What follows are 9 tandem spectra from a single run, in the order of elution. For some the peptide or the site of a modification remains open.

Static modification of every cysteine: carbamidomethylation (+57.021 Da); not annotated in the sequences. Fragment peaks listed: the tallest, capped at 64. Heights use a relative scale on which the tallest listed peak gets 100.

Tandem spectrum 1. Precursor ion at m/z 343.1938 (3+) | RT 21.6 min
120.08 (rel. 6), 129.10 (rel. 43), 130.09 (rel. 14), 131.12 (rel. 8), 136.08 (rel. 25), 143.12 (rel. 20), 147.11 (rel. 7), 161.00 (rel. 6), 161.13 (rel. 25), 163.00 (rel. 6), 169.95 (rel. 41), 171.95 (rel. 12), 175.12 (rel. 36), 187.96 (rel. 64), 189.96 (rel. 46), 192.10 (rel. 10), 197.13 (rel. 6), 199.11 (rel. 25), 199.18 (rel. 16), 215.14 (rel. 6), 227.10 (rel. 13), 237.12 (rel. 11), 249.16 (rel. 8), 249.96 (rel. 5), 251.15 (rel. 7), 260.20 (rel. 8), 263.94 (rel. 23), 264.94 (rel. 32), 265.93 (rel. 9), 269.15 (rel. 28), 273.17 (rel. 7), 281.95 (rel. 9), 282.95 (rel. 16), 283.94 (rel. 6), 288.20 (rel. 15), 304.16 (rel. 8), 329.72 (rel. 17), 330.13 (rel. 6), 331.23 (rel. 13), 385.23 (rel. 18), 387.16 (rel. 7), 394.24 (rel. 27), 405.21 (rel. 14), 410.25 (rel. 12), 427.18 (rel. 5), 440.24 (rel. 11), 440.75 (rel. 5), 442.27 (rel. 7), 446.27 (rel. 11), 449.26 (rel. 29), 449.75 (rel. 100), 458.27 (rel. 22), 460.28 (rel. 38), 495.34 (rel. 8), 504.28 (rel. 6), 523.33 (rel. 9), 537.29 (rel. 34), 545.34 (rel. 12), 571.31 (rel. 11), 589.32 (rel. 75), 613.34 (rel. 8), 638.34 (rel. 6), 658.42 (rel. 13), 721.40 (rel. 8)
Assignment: IIYTPGHAR, 90%
Precursor neutral mass: 1026.560 Da
Interpreted peaks: 136.08 -> imm(Y), 175.12 -> y1+, 199.18 -> a2+, 269.15 -> y5++, 440.24 -> y4+, 537.29 -> y5+, 638.34 -> y6+

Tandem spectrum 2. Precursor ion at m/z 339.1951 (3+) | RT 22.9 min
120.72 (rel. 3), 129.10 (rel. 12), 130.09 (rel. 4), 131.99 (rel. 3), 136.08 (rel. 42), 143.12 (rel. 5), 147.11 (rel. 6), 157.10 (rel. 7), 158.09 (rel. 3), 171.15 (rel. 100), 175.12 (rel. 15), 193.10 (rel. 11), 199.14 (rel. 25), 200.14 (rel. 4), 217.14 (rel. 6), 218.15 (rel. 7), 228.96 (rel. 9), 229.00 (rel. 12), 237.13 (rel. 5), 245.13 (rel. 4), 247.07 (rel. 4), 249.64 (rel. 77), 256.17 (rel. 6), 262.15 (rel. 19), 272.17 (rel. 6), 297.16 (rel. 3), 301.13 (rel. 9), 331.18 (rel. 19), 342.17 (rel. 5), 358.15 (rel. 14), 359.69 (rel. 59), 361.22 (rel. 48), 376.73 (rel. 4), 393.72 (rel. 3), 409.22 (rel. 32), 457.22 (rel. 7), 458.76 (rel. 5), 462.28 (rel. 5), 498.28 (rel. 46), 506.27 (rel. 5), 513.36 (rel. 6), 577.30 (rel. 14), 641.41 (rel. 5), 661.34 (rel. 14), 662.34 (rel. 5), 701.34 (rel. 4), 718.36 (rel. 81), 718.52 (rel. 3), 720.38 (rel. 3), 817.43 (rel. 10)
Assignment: VVVGYHVSR, 99%
Precursor neutral mass: 1014.563 Da
Interpreted peaks: 129.10 -> VG-CO internal, 136.08 -> imm(Y), 157.10 -> VG internal, 158.09 -> y1-NH3+, 171.15 -> a2+, 175.12 -> y1+, 199.14 -> b2+, 237.13 -> HV internal, 245.13 -> y2-NH3+, 249.64 -> y4++, 256.17 -> VVG internal, 262.15 -> y2+, 301.13 -> YH internal, 331.18 -> y5++, 358.15 -> GYH internal, 359.69 -> y6++, 361.22 -> y3+, 409.22 -> y7++, 457.22 -> VGYH internal, 458.76 -> y8++, 498.28 -> y4+, 661.34 -> y5+, 701.34 -> y6-NH3+, 718.36 -> y6+, 817.43 -> y7+

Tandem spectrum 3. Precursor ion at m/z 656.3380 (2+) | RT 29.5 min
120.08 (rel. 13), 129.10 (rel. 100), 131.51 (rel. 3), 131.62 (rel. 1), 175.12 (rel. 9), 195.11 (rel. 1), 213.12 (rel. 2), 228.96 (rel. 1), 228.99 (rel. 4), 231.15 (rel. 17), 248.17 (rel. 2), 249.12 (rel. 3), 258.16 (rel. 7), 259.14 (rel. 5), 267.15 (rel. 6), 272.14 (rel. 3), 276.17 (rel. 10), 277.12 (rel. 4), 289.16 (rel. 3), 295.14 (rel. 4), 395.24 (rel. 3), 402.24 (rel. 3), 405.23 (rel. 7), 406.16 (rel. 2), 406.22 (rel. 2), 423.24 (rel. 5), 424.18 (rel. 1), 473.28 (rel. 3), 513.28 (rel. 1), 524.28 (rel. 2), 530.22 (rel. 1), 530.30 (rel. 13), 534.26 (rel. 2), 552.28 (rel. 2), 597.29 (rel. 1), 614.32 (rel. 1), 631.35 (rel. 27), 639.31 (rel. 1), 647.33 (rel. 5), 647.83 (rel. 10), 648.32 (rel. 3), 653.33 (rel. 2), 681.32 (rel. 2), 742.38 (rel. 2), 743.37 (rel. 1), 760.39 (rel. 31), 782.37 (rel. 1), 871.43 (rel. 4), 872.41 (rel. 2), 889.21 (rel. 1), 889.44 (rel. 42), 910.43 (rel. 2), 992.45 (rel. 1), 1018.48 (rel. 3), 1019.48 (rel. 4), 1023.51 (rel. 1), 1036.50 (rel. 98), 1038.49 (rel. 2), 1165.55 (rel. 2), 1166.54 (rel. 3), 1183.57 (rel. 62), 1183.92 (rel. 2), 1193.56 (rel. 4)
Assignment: KFFEETGAINR, 99%
Precursor neutral mass: 1310.661 Da
Interpreted peaks: 120.08 -> imm(F), 175.12 -> y1+, 248.17 -> a2+, 249.12 -> FE-CO internal, 258.16 -> b2-H2O+, 259.14 -> b2-NH3+, 267.15 -> FF-CO internal, 272.14 -> y2-NH3+, 276.17 -> b2+, 277.12 -> FE internal, 289.16 -> y2+, 295.14 -> FF internal, 395.24 -> a3+, 402.24 -> y3+, 405.23 -> b3-H2O+, 406.16 -> FEE internal, 423.24 -> b3+, 424.18 -> FFE internal, 473.28 -> y4+, 513.28 -> y5-NH3+, 524.28 -> a4+, 530.30 -> y5+, 552.28 -> b4+, 614.32 -> y6-NH3+, 631.35 -> y6+, 647.33 -> parent-H2O++, 647.83 -> parent-NH3++, 653.33 -> a5+, 681.32 -> b5+, 742.38 -> y7-H2O+, 743.37 -> y7-NH3+, 760.39 -> y7+, 782.37 -> b6+, 871.43 -> y8-H2O+, 872.41 -> y8-NH3+, 889.44 -> y8+, 910.43 -> b8+, 1019.48 -> y9-NH3+, 1023.51 -> b9+, 1036.50 -> y9+, 1165.55 -> y10-H2O+, 1166.54 -> y10-NH3+, 1183.57 -> y10+

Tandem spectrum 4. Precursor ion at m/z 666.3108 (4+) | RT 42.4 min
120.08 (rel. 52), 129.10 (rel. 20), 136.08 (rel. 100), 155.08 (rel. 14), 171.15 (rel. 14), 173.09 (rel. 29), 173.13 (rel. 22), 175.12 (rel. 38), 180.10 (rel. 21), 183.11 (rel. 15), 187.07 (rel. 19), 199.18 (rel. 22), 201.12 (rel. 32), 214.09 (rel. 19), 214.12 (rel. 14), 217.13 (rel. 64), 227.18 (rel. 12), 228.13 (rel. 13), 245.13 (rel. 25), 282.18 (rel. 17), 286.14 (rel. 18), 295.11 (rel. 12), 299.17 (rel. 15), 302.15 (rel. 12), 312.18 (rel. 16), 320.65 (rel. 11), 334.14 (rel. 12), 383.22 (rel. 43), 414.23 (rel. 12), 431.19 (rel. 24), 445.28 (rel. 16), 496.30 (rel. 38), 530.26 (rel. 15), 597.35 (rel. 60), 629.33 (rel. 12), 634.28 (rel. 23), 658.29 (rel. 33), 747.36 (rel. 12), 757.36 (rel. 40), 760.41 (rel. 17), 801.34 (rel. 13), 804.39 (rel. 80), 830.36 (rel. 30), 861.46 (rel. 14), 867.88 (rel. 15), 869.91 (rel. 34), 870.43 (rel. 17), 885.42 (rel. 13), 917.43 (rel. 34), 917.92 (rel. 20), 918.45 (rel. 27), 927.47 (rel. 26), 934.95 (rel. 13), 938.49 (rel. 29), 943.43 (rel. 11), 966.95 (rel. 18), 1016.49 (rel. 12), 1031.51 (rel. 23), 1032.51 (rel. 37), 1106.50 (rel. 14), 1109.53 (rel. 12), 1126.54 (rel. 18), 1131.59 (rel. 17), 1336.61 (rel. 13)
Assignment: EAPFGEVVVNM(ox)HGESSDTYTLAHR, 99%
Precursor neutral mass: 2661.214 Da
Interpreted peaks: 120.08 -> imm(F), 136.08 -> imm(Y), 173.09 -> a2+, 175.12 -> y1+, 286.14 -> GEV internal, 299.17 -> y5++, 302.15 -> PFG internal, 312.18 -> y2+, 334.14 -> FGE internal, 383.22 -> y3+, 431.19 -> PFGE internal, 496.30 -> y4+, 530.26 -> PFGEV internal, 597.35 -> y5+, 629.33 -> PFGEVV internal, 760.41 -> y6+, 861.46 -> y7+, 867.88 -> y15++, 934.95 -> y17-CH4SO++, 966.95 -> y17++, 1016.49 -> y18++, 1109.53 -> y20++, 1336.61 -> y12+
Looks chimeric with: VTVNIGLGESGER (2+, m/z 665.85): 201.12 -> b2+, 414.23 -> b4+, 747.36 -> y7+, 804.39 -> y8+, 1031.51 -> y10+

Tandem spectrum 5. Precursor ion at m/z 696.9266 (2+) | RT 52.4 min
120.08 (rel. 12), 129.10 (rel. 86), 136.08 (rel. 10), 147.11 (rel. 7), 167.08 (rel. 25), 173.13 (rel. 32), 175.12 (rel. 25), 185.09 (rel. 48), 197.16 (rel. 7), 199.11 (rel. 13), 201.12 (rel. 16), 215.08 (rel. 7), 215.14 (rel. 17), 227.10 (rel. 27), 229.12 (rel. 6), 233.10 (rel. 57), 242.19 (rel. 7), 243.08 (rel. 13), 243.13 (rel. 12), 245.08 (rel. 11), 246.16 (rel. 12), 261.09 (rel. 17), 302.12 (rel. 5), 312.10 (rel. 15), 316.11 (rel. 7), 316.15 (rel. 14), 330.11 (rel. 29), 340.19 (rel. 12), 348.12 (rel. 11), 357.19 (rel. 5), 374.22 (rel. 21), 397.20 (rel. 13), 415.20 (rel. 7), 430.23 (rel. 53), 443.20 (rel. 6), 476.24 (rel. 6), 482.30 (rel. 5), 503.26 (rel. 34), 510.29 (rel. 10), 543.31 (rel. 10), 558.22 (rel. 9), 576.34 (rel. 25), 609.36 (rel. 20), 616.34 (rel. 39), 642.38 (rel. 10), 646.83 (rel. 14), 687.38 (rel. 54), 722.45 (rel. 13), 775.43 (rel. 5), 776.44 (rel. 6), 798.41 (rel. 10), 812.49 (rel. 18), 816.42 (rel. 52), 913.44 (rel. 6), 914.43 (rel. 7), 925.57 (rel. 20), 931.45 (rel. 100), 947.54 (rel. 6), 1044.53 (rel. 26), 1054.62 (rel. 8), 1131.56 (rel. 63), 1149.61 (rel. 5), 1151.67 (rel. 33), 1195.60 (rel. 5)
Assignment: KIPELGIVIPGEK, 99%
Precursor neutral mass: 1391.839 Da
Interpreted peaks: 129.10 -> y1-H2O+, 147.11 -> y1+, 242.19 -> b2+, 316.15 -> y3-NH3+, 430.23 -> y4+, 543.31 -> y5+, 576.34 -> y11++, 642.38 -> y6+, 812.49 -> y8+, 925.57 -> y9+, 1054.62 -> y10+, 1151.67 -> y11+

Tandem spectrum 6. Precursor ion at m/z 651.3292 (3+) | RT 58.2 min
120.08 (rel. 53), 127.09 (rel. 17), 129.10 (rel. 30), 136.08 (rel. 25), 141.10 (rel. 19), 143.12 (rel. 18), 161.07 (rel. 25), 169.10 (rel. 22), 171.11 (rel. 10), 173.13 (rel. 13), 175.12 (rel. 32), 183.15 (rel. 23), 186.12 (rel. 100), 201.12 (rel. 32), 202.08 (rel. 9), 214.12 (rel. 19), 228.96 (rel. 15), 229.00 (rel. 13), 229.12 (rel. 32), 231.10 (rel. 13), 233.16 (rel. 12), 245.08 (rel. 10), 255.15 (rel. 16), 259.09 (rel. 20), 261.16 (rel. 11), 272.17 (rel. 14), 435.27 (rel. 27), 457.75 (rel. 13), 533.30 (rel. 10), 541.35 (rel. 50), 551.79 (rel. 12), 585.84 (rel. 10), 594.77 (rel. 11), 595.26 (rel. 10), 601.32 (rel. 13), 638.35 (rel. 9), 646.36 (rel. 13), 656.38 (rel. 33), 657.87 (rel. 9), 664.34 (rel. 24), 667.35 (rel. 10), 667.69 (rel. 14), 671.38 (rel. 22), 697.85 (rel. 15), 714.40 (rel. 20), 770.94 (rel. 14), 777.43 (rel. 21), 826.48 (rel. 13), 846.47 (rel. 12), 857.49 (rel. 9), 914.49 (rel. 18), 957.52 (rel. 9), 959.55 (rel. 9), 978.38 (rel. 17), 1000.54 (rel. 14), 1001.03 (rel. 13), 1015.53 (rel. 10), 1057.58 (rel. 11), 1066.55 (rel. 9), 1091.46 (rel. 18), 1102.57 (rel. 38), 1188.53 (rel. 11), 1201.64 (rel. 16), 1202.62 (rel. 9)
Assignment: GMNSTFLVSTHIMSIASR, 99%
Precursor neutral mass: 1950.966 Da
Interpreted peaks: 120.08 -> imm(F), 161.07 -> a2+, 175.12 -> y1+, 457.75 -> y8++, 533.30 -> y5+, 551.79 -> y10++, 601.32 -> y11++, 657.87 -> y12++, 664.34 -> y6+, 777.43 -> y7+, 914.49 -> y8+, 1015.53 -> y9+, 1102.57 -> y10+, 1201.64 -> y11+

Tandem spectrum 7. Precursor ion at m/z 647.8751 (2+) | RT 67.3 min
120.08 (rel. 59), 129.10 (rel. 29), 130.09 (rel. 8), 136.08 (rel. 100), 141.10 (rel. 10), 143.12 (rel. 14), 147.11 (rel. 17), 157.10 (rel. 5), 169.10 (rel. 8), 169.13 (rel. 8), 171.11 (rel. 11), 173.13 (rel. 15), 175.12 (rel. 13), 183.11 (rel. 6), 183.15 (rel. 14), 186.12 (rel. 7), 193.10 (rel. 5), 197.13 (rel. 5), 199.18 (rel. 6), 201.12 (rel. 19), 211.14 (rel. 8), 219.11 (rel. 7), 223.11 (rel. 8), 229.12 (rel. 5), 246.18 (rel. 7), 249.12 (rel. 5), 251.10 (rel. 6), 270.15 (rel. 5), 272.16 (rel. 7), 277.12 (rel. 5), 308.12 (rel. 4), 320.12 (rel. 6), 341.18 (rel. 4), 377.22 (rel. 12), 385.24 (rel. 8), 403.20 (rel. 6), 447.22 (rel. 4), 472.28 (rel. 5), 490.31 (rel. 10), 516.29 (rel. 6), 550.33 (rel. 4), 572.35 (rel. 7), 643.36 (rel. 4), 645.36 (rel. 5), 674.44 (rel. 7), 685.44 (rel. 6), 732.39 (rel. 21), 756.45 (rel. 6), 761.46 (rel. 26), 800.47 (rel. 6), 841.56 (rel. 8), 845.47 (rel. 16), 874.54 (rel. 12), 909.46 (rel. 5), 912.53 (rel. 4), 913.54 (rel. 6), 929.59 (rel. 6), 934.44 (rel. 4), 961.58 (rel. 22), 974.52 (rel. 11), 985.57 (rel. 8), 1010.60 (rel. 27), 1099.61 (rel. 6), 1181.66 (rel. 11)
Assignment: LGYSLSAIIMVK, 99%
Precursor neutral mass: 1293.736 Da
Interpreted peaks: 129.10 -> y1-H2O+, 130.09 -> y1-NH3+, 136.08 -> imm(Y), 143.12 -> a2+, 147.11 -> y1+, 171.11 -> b2+, 246.18 -> y2+, 272.16 -> LSA internal, 308.12 -> GYS internal, 377.22 -> y3+, 385.24 -> LSAI internal, 403.20 -> b4-H2O+, 472.28 -> y9-H2O++, 490.31 -> y4+, 761.46 -> y7+, 874.54 -> y8+, 961.58 -> y9+, 1181.66 -> y11+
Looks chimeric with: IDPATFTGKPIDLGGLAVR (3+, m/z 647.70): 175.12 -> y1+, 229.12 -> b2+, 572.35 -> y6+, 685.44 -> y7+, 800.47 -> y8+, 1010.60 -> y10+

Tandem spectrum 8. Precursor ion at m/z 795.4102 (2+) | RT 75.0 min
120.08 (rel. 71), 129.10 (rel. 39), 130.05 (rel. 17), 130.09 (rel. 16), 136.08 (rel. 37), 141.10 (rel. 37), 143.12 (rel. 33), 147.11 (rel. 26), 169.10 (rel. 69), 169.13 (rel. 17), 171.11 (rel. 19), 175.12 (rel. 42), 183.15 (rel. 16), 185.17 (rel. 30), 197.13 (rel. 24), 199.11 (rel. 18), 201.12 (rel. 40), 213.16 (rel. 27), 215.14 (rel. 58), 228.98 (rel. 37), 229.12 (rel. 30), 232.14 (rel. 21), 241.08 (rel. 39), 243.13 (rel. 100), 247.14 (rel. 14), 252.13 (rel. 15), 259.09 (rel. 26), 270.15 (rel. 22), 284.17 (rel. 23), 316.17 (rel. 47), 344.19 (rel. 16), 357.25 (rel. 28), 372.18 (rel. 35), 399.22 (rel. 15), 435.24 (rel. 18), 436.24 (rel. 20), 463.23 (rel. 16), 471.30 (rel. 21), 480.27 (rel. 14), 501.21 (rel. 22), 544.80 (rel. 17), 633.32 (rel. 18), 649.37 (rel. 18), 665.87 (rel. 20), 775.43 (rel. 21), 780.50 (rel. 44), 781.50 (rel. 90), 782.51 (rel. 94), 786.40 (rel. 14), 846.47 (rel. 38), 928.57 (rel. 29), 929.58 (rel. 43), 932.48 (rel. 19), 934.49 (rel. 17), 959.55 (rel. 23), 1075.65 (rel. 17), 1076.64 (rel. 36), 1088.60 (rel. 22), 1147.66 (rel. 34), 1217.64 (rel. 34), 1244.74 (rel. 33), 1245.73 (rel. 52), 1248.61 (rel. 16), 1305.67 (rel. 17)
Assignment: DIIGQMELDEVLSK, 90%
Precursor neutral mass: 1588.806 Da
Interpreted peaks: 129.10 -> y1-H2O+, 130.09 -> y1-NH3+, 147.11 -> y1+, 201.12 -> a2+, 229.12 -> b2+, 399.22 -> b4+, 786.40 -> parent-H2O++, 932.48 -> y8+, 1248.61 -> y11+

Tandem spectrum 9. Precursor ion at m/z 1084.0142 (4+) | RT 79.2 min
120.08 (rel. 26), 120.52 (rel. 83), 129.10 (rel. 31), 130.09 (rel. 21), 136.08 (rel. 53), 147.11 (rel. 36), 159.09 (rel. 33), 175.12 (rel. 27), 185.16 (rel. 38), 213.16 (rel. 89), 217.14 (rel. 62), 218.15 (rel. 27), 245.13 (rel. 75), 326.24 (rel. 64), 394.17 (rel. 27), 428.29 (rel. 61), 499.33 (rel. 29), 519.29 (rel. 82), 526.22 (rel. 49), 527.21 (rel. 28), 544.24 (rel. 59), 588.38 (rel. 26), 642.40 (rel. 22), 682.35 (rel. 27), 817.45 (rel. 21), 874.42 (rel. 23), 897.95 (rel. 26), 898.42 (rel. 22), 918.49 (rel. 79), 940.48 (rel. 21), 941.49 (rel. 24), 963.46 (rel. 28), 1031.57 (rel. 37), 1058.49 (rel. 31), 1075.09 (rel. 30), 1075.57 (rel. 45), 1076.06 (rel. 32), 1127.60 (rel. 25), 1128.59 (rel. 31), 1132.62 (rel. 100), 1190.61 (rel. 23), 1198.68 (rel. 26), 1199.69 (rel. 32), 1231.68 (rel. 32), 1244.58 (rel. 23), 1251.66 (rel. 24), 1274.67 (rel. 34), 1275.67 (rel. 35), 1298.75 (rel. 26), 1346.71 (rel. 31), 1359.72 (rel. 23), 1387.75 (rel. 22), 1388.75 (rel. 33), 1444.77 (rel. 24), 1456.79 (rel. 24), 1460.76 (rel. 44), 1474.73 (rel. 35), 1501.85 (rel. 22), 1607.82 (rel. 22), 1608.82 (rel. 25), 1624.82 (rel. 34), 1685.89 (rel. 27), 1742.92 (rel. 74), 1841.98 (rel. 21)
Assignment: QGGSVDPATDKPIGTIEQMLESAIAGETYEWTQM(ox)YPGFAK, 60%
Precursor neutral mass: 4332.028 Da
Interpreted peaks: 120.08 -> imm(F), 129.10 -> y1-H2O+, 130.09 -> y1-NH3+, 136.08 -> imm(Y), 147.11 -> y1+, 159.09 -> imm(W), 218.15 -> y2+, 519.29 -> y5+, 526.22 -> b6-H2O+, 527.21 -> b6-NH3+, 544.24 -> b6+, 682.35 -> y6+, 897.95 -> b18++, 963.46 -> b19++, 1058.49 -> y9+, 1244.58 -> y10+
Looks chimeric with: MLIDSFNDVTITNDGATIVK (2+, m/z 1084.05): 245.13 -> b2+, 918.49 -> y9+, 1031.57 -> y10+, 1132.62 -> y11+, 1231.68 -> y12+, 1346.71 -> y13+, 1460.76 -> y14+, 1607.82 -> y15+

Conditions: Conditions of this sample: organism: Metallosphaera javensis; material: whole cells; treatment: none (host monoculture). Digestion enzyme: trypsin. MS/MS on Orbitrap Exploris 480, fragmentation by HCD.